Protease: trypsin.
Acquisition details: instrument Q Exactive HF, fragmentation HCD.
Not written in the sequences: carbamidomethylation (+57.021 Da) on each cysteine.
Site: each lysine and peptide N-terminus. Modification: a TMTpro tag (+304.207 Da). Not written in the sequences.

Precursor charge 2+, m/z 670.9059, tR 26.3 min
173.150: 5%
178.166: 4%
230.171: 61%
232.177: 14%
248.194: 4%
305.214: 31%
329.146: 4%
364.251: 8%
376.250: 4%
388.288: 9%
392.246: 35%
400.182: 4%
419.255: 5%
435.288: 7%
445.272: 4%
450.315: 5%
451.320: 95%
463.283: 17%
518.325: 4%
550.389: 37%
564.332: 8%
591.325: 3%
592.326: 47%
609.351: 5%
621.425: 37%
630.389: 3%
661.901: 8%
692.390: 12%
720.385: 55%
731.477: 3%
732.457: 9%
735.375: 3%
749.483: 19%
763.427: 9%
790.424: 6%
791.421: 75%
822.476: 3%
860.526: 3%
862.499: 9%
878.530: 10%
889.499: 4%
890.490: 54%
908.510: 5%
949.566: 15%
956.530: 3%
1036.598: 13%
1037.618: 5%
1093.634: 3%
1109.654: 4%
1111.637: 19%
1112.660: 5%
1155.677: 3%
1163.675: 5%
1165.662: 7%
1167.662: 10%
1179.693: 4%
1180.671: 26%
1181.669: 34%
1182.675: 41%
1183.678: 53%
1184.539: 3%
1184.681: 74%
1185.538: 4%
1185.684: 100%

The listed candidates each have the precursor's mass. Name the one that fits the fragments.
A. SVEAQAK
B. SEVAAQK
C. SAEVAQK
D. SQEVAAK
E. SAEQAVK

Result: E, SAEQAVK. Compare the matched b and y ions: 4 for A, 4 for B, 8 for C, 4 for D and 12 for E.

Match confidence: 0.99
Peak labels: 305.21 -> tag ion | 329.15 -> int. AEQ | 364.25 -> a1 | 392.25 -> b1 | 400.18 -> int. AEQA | 435.29 -> a2 | 445.27 -> b2-H2O | 451.32 -> y1 | 463.28 -> b2 | 550.39 -> y2 | 564.33 -> a3 | 592.33 -> b3 | 621.43 -> y3 | 661.90 -> parent-H2O²⁺ | 692.39 -> a4 | 720.39 -> b4 | 731.48 -> y4-H2O | 732.46 -> y4-NH3 | 749.48 -> y4 | 763.43 -> a5 | 791.42 -> b5 | 862.50 -> a6 | 878.53 -> y5 | 890.49 -> b6 | 949.57 -> y6